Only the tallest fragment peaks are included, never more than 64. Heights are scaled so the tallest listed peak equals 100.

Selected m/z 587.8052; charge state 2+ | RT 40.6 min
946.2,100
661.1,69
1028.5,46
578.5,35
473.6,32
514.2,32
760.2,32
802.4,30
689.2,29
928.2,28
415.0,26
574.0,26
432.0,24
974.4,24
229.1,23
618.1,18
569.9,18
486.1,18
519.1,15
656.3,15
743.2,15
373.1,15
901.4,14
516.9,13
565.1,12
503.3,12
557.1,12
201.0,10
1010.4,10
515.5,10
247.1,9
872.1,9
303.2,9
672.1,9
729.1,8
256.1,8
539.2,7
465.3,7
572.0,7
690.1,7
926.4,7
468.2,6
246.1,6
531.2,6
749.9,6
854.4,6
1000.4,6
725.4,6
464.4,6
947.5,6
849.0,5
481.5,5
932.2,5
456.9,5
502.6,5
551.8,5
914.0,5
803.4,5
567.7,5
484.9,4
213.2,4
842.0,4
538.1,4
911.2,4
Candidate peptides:
#1 VEWVSAAEGVK (confidence 90%)
Chemical formula: C53H83N13O17 | Calculated mass: 1173.6030 Da | Error: -6.1 ppm | Matched intensity: 59% | Backbone bonds with an ion: 10 of 10 | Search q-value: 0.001
Fragment assignments: y2 +VK (246.1); y3 +G (303.2); y4 +E (432.0); y5 +A (503.3); y6 +A (574.0); y7 +S (661.1); y8 +V (760.2); y9 +W (946.2); y9++ (473.6); y10++ +E (538.1); b3 +VEW (415.0); b4 +V (514.2); b6 +SA (672.1); b7 +A (743.2); b8 +E (872.1); b10 +GV (1028.5); y6-NH3 (557.1); b8-H2O (854.4); b9-H2O (911.2); b10-H2O (1010.4); a2 (201.0); a10 (1000.4); b2 or y2-NH3 (229.1); a4 or y5-NH3 (486.1); p-H2O++ (578.5)

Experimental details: Protein digestion was performed with trypsin. Fragmentation was carried out by CID, with Orbitrap Fusion Lumos as the instrument. Fragment masses are of low resolution, good to about 0.5 m/z.